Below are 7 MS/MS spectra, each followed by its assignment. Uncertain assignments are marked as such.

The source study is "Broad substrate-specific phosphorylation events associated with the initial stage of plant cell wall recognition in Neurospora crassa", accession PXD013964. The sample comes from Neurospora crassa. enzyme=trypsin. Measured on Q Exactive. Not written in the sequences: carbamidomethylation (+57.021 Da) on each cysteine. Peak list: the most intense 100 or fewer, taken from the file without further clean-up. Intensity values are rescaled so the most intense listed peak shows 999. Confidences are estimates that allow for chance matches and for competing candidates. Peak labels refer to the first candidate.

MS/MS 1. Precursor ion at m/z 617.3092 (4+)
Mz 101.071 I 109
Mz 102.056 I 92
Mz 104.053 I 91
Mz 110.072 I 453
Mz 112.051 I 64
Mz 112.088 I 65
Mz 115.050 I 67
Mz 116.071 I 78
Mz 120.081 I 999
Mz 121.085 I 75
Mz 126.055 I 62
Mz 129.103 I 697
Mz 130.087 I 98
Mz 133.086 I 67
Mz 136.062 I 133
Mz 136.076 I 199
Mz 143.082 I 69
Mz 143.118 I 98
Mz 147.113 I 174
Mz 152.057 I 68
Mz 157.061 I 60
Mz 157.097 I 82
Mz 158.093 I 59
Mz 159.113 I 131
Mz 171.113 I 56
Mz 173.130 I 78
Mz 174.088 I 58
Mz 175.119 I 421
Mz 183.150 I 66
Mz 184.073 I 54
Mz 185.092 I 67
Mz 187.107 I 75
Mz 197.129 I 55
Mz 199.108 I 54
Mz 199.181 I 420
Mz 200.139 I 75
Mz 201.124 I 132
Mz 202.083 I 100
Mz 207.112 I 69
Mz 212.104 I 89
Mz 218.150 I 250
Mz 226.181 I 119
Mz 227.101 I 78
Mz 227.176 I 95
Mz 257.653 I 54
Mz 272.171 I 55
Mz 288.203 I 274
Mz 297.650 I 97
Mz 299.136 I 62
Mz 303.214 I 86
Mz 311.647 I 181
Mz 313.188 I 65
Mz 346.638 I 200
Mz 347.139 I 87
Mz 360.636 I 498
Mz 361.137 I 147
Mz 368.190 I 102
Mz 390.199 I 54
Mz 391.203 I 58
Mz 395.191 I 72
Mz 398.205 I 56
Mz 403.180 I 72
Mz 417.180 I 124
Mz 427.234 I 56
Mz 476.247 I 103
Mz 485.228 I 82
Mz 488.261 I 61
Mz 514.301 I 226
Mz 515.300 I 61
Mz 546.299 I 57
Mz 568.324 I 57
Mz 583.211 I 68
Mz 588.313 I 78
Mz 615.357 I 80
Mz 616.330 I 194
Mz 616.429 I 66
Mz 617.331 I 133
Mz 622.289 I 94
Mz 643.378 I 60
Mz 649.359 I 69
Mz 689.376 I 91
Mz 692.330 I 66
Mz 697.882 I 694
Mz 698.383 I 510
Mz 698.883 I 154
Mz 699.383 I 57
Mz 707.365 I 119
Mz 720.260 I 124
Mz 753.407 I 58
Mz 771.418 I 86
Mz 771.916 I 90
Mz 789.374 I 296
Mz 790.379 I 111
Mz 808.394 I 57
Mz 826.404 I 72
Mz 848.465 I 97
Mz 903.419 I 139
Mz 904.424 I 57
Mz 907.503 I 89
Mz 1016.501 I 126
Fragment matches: 175.119 is y1; 288.203 is y2; 514.301 is y4; 257.653 is y4^2+; 115.050 is b2; 212.104 is b3; 299.136 is b4; 427.234 is b5; 826.404 is b9; 158.093 is y1-NH3; 907.503 is y8-H3PO4; 649.359 is y11-H3PO4^2+; 697.882 is y12-H3PO4^2+; 771.418 is y13-H3PO4^2+; 808.394 is b9-H2O; 903.419 is b17-H2O^2+; 313.188 is internal PSK; 488.261 is internal FPSR; 101.071 is imm. Q; 102.056 is imm. E; 112.088 is imm. R-NH3; 120.081 is imm. F; 121.085 is imm. F iso1; 515.300 is y4 iso1; 698.383 is y12-H3PO4^2+ iso1; 698.883 is y12-H3PO4^2+ iso2; 699.383 is y12-H3PO4^2+ iso3; 771.916 is y13-H3PO4^2+ iso1
Likeliest peptide: GGPSKPNSTFPSRFPS[Phospho]VQPELR at M+1
Probability: 80%
Also possible: GGPSKPNSTFPS[Phospho]RFPSVQPELR at M+1 (10%)
The fragments leave the site open.

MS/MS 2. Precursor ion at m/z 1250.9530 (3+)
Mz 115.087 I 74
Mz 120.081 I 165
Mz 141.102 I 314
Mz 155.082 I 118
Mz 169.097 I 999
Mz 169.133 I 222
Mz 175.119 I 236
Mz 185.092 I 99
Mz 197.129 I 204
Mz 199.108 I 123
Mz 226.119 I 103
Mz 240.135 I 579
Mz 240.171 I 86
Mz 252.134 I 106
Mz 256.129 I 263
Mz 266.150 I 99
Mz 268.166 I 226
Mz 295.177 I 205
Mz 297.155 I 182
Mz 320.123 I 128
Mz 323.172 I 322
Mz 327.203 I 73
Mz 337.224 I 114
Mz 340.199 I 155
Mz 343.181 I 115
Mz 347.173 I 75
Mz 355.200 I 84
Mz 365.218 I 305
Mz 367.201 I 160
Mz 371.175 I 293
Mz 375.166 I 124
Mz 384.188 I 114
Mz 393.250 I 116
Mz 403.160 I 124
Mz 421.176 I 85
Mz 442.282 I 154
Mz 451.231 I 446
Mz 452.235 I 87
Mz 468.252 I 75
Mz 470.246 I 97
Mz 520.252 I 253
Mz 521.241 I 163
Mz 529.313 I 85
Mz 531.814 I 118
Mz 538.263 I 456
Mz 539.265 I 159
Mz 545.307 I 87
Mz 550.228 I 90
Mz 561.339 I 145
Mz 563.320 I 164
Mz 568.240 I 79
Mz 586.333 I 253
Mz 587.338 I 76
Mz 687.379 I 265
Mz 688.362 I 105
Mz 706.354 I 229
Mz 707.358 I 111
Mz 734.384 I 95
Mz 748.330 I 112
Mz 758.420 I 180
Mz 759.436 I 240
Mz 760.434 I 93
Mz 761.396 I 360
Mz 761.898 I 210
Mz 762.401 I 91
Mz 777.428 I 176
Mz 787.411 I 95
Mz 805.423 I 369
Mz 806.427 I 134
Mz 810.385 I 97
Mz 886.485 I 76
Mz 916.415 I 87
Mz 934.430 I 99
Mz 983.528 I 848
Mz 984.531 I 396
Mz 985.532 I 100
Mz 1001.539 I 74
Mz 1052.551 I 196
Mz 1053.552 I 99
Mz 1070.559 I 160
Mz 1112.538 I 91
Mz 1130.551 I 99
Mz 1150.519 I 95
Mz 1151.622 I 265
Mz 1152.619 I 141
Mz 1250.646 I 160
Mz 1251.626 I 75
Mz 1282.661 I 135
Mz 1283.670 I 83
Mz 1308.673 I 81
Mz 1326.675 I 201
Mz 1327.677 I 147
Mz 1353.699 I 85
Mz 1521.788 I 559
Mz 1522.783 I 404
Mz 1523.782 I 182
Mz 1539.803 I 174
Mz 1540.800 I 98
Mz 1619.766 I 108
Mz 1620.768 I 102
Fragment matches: 175.119 is y1; 442.282 is y4; 529.313 is y5; 586.333 is y6; 687.379 is y7; 758.420 is y8; 983.528 is y10; 1150.519 is y11; 1619.766 is y16; 810.385 is y16^2+; 320.123 is b3; 568.240 is b5; 934.430 is b9; 1130.551 is b11; 1326.675 is b13; 1052.551 is y11-H3PO4; 1151.622 is y12-H3PO4; 1282.661 is y13-H3PO4; 1353.699 is y14-H3PO4; 1521.788 is y16-H3PO4; 761.396 is y16-H3PO4^2+; 550.228 is b5-H2O; 748.330 is b7-H2O; 916.415 is b9-H2O; 1112.538 is b11-H2O; 1308.673 is b13-H2O; 226.119 is internal GPA; 240.135 is internal PAA; 252.134 is internal PGP; 256.129 is internal SPA; 266.150 is internal PAP; 268.166 is internal APV; 297.155 is internal PAQ; 323.172 is internal PGPA; 355.200 is internal SPAV; 365.218 is internal PAPV; 367.201 is internal PTPA; 371.175 is internal PAAM; 384.188 is internal PAQS; 393.250 is internal PVPV; 451.231 is internal PGPAQ; 470.246 is internal PAAMV; 538.263 is internal PGPAQS; 561.339 is internal PAPVPV; 563.320 is internal PTPAPV; 120.081 is imm. F; 452.235 is internal PGPAQ iso1; 539.265 is internal PGPAQS iso1; 587.338 is y6 iso1; 761.898 is y16-H3PO4^2+ iso1; 762.401 is y16-H3PO4^2+ iso2; 984.531 is y10 iso1; 985.532 is y10 iso2; 1053.552 is y11-H3PO4 iso1; 1152.619 is y12-H3PO4 iso1; 1283.670 is y13-H3PO4 iso1; 1327.677 is b13 iso1; 1522.783 is y16-H3PO4 iso1; 1523.782 is y16-H3PO4 iso2; 1620.768 is y16 iso1
Likeliest peptide: FDGFTPTPAPVPVPGPAQSPAVPAAMVS[Phospho]PQATGSGPIR at M+1
Probability: 99%
Also possible: none

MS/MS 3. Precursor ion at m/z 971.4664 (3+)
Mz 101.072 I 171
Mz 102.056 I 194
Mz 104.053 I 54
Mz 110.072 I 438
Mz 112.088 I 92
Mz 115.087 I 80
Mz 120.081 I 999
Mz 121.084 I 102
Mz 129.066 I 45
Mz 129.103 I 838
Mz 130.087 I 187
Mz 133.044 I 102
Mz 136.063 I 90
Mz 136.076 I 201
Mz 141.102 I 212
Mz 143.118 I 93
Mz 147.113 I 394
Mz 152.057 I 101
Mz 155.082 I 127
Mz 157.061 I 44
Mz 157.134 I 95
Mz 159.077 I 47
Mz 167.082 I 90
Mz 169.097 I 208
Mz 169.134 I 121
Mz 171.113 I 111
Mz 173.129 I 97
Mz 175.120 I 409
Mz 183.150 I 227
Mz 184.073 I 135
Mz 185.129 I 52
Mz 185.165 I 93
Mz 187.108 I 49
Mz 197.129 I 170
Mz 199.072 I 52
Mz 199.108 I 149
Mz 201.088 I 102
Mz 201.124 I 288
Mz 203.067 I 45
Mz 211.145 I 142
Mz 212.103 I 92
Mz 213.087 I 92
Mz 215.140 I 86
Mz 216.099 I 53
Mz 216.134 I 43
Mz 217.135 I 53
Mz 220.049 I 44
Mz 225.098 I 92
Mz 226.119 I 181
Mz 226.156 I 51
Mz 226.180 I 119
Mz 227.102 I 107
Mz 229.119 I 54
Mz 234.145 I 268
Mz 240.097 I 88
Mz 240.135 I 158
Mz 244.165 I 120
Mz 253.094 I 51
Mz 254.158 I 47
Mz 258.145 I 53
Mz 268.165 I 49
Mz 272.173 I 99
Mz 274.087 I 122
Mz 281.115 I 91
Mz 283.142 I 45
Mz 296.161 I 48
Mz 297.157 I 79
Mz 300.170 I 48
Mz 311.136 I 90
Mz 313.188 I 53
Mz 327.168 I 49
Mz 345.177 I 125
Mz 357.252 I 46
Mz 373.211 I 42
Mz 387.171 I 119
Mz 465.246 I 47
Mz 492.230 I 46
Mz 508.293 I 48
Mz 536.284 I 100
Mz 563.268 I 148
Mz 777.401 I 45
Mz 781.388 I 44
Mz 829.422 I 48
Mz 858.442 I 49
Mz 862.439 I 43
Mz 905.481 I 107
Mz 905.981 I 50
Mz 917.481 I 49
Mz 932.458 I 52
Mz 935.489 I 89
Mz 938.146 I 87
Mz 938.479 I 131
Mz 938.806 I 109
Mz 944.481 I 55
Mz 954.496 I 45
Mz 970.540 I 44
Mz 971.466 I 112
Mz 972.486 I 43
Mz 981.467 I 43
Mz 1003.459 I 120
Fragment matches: 147.113 is y1; 234.145 is y2; 492.230 is y4; 563.268 is y5; 1003.459 is y9; 465.246 is b4; 536.284 is b5; 129.103 is y1-H2O; 130.087 is y1-NH3; 216.134 is y2-H2O; 345.177 is y3-H2O; 905.481 is b17-H3PO4^2+; 185.165 is a2; 938.146 is precursor-H3PO4^3+; 101.072 is imm. Q; 102.056 is imm. E; 110.072 is imm. H; 112.088 is imm. R-NH3; 905.981 is b17-H3PO4^2+ iso1; 938.479 is precursor-H3PO4^3+ iso1; 938.806 is precursor-H3PO4^3+ iso2
Likeliest peptide: VLDHAKEEQGLPVRPAS[Phospho]PVEDAEESK at M+2
Probability: 90%
Also possible: none

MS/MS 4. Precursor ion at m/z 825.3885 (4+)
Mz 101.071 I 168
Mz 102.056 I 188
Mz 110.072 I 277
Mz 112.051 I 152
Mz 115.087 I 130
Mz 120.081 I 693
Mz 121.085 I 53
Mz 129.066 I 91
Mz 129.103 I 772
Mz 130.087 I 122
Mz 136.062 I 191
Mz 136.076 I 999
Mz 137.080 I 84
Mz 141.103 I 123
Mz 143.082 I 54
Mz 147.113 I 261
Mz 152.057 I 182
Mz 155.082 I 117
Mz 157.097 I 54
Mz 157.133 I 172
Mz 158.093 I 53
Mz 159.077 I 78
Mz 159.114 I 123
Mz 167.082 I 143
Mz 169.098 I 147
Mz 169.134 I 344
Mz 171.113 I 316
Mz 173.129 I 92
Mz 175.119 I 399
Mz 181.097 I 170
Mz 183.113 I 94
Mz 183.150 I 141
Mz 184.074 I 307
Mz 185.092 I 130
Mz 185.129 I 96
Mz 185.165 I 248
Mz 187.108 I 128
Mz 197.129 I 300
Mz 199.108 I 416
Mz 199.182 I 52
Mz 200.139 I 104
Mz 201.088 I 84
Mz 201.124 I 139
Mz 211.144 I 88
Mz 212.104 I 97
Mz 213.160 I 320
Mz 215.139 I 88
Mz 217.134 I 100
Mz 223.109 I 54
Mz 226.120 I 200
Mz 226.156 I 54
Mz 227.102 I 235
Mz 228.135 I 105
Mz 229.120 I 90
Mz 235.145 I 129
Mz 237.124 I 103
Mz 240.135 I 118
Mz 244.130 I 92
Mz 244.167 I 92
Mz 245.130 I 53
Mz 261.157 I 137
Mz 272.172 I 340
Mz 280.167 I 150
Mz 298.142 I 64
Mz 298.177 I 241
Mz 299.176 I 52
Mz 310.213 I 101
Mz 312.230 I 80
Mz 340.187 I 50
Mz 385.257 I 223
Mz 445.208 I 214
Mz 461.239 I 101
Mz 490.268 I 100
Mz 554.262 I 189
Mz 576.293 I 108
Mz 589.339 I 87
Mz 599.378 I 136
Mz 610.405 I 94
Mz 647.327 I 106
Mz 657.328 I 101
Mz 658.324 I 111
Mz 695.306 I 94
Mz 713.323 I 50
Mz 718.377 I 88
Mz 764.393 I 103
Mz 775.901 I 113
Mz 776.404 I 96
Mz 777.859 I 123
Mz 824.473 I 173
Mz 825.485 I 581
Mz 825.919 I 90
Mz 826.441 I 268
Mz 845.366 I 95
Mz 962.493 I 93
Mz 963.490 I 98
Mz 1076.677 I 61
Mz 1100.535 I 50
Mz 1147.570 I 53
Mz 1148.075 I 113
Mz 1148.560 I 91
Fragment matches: 147.113 is y1; 261.157 is y2; 589.339 is y5; 718.377 is y6; 1147.570 is y20^2+; 199.108 is b2; 298.177 is b3; 461.239 is b4; 1100.535 is b19^2+; 129.103 is y1-H2O; 130.087 is y1-NH3; 244.130 is y2-NH3; 181.097 is b2-H2O; 280.167 is b3-H2O; 171.113 is a2; 102.056 is imm. E; 136.076 is imm. Y; 137.080 is imm. Y iso1; 1148.075 is y20^2+ iso1
Likeliest peptide: TPVYPTYT[Phospho]PPVRPAVTESYDTYEAEKNK at M+2
Probability: 55%
Also possible: TPVYPTY[Phospho]TPPVRPAVTESYDTYEAEKNK at M+2 (10%); TPVYPT[Phospho]YTPPVRPAVTESYDTYEAEKNK at M+2 (10%); something unlisted (25%)
The fragments leave the site open.

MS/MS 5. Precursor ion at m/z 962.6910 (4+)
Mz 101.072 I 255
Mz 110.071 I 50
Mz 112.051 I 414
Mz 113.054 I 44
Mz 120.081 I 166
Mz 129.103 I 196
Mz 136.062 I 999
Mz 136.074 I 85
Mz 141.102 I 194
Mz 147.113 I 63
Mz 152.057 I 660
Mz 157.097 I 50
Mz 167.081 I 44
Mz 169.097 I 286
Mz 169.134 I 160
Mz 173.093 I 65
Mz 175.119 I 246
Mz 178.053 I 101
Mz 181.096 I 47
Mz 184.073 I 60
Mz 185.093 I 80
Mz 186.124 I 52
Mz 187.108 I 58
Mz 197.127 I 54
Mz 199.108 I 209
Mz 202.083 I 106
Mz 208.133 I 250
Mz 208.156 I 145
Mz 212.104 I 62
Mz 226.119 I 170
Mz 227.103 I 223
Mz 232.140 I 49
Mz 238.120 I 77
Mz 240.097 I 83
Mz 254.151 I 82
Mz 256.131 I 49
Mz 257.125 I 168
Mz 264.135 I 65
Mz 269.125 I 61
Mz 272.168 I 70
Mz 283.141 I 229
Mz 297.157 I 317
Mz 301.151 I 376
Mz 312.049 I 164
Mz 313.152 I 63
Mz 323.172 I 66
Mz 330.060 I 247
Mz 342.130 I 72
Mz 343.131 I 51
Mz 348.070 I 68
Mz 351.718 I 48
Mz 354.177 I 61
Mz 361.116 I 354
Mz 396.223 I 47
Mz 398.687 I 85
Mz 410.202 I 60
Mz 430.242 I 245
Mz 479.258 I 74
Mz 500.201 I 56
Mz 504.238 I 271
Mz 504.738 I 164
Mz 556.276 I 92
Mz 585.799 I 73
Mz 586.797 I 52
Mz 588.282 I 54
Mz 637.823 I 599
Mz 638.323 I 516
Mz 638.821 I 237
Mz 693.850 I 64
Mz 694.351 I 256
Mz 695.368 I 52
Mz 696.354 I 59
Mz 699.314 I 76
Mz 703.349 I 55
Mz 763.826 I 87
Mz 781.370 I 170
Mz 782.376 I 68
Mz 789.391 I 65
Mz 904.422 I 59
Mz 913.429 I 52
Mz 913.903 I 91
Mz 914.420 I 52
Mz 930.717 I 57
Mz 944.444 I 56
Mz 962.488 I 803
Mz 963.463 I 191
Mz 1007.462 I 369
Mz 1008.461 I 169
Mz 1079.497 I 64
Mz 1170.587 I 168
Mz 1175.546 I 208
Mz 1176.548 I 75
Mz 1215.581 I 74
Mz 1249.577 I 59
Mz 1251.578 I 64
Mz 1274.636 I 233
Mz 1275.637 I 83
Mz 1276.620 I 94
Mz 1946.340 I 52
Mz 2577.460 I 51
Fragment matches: 147.113 is y1; 781.370 is y8; 1007.462 is y10; 504.238 is y10^2+; 1175.546 is y12; 588.282 is y12^2+; 1276.620 is y13; 202.083 is b2; 301.151 is b3; 129.103 is y1-H2O; 184.073 is b2-H2O; 283.141 is b3-H2O; 479.258 is b5-H2O; 101.072 is imm. Q; 504.738 is y10^2+ iso1; 782.376 is y8 iso1; 1008.461 is y10 iso1; 1176.548 is y12 iso1
Likeliest peptide: NSVPVPSDEAPTTQQPAVQTT[Phospho]PEDTPAPESSGNTSTK at M+2
Probability: 20%
Also possible: NSVPVPS[Phospho]DEAPTTQQPAVQTTPEDTPAPESSGNTSTK at M+2 (15%); NSVPVPSDEAPTTQQPAVQT[Phospho]TPEDTPAPESSGNTSTK at M+2 (5%); NSVPVPSDEAPT[Phospho]TQQPAVQTTPEDTPAPESSGNTSTK at M+2 (5%); something unlisted (55%)
The fragments leave the site open.

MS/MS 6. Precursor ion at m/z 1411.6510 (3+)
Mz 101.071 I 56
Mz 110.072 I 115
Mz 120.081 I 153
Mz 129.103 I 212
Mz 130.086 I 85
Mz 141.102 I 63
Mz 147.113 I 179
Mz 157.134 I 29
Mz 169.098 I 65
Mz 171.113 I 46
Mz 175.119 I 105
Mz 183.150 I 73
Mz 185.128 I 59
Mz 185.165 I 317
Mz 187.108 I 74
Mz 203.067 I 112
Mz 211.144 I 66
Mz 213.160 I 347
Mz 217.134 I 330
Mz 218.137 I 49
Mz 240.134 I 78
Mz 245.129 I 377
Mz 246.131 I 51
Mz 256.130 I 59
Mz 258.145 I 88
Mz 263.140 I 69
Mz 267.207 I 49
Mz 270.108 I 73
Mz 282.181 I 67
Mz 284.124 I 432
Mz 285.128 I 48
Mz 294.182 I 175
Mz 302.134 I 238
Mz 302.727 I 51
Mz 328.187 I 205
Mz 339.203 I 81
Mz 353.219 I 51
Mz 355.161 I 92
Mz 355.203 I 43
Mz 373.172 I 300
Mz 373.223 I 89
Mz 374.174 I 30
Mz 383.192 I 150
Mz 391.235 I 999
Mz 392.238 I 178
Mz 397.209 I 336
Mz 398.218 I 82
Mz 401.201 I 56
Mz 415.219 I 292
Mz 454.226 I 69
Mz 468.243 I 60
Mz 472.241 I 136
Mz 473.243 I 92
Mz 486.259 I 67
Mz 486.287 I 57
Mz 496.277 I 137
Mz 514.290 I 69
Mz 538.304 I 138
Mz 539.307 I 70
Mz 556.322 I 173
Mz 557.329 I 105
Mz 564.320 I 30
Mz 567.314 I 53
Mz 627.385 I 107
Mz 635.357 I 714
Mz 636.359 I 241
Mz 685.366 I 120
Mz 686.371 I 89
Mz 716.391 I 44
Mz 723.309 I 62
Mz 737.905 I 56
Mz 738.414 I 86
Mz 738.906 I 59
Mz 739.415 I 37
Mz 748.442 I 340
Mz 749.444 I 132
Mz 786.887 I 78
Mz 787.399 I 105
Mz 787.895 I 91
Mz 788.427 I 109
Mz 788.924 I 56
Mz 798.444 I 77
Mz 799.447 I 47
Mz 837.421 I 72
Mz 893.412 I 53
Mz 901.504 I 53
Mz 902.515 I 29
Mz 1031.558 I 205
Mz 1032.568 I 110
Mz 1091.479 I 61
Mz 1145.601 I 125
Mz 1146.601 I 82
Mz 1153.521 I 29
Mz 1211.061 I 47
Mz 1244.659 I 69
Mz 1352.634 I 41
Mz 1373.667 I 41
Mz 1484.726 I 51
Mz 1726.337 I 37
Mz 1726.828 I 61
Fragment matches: 147.113 is y1; 294.182 is y2; 391.235 is y3; 538.304 is y4; 635.357 is y5; 748.442 is y6; 1031.558 is y9; 1145.601 is y10; 1244.659 is y11; 213.160 is b2; 328.187 is b3; 415.219 is b4; 514.290 is b5; 129.103 is y1-H2O; 130.086 is y1-NH3; 373.223 is y3-H2O; 397.209 is b4-H2O; 496.277 is b5-H2O; 567.314 is b6-H2O; 185.165 is a2; 141.102 is internal AP-CO; 169.098 is internal AP; 171.113 is internal VA; 183.150 is internal IP-CO; 187.108 is internal SV; 203.067 is internal DS; 211.144 is internal IP; 217.134 is internal PF-CO; 240.134 is internal SVA-H2O; 245.129 is internal PF; 258.145 is internal SVA; 270.108 is internal PGD; 284.124 is internal PAD; 302.134 is internal VDS; 373.172 is internal DSVA; 401.201 is internal VDSV; 473.243 is internal DIPF; 101.071 is imm. Q; 110.072 is imm. H; 120.081 is imm. F; 218.137 is internal PF-CO iso1; 246.131 is internal PF iso1; 285.128 is internal PAD iso1; 374.174 is internal DSVA iso1; 392.238 is y3 iso1; 539.307 is y4 iso1; 636.359 is y5 iso1; 749.444 is y6 iso1; 1032.568 is y9 iso1; 1146.601 is y10 iso1
Likeliest peptide: IVDSVAPGDS[Phospho]ASHAGIES[Phospho]PSHSQLGGIQEVNPADIPFPFK at M+2
Probability: 20%
Also possible: IVDSVAPGDSAS[Phospho]HAGIES[Phospho]PSHSQLGGIQEVNPADIPFPFK at M+2 (15%); IVDSVAPGDSASHAGIES[Phospho]PSHS[Phospho]QLGGIQEVNPADIPFPFK at M+2 (15%); IVDSVAPGDSASHAGIES[Phospho]PS[Phospho]HSQLGGIQEVNPADIPFPFK at M+2 (10%); something unlisted (40%)
The fragments leave the site open.

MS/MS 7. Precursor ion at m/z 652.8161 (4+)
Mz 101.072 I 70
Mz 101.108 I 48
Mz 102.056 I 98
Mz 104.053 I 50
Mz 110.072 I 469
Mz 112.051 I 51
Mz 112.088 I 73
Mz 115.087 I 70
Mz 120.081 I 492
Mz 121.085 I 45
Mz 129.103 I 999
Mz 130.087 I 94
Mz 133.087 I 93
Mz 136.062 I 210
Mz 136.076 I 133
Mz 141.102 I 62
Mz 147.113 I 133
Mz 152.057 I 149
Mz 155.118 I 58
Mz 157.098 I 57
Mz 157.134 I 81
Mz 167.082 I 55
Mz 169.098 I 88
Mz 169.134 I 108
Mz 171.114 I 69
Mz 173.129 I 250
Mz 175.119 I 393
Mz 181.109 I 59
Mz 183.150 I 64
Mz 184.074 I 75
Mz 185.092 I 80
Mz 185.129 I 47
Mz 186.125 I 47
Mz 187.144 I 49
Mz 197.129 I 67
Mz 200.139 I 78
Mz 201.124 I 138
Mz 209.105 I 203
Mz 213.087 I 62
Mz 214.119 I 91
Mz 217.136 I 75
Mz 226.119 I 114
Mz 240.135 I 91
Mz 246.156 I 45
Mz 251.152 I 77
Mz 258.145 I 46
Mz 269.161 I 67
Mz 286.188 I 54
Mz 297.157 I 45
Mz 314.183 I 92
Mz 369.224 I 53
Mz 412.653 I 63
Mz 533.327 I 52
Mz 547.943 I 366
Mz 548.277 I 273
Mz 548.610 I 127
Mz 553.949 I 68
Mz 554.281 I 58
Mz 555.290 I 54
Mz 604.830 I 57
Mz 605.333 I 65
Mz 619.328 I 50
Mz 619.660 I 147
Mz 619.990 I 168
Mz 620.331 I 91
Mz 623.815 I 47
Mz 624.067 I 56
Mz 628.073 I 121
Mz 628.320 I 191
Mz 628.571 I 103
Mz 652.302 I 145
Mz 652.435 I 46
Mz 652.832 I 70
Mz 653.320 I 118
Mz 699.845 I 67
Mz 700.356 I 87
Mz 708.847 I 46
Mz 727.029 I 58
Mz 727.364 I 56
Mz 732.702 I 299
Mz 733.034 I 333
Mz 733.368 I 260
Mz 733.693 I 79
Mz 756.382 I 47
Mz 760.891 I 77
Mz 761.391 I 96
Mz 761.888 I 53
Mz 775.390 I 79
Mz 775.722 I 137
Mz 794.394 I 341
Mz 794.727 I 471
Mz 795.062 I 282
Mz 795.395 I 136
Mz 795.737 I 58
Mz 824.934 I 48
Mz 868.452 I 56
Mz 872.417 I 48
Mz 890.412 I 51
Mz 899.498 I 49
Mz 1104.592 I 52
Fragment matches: 175.119 is y1; 890.412 is y8; 708.847 is y13^2+; 186.125 is b2; 314.183 is b4; 868.452 is b10; 699.845 is y13-H2O^2+; 169.098 is b2-NH3; 226.119 is b3-NH3; 297.157 is b4-NH3; 101.108 is a1; 286.188 is a4; 628.073 is precursor-H3PO4^4+; 102.056 is imm. E; 104.053 is imm. M; 112.088 is imm. R-NH3; 628.320 is precursor-H3PO4^4+ iso1; 628.571 is precursor-H3PO4^4+ iso2
Likeliest peptide: KGGAPSLAADS[Phospho]RPSSVRPEAAMSER at M+1
Probability: 35%
Also possible: KGGAPSLAADSRPS[Phospho]SVRPEAAMSER at M+1 (25%); KGGAPSLAADSRPSS[Phospho]VRPEAAMSER at M+1 (20%); something unlisted (20%)
The fragments leave the site open.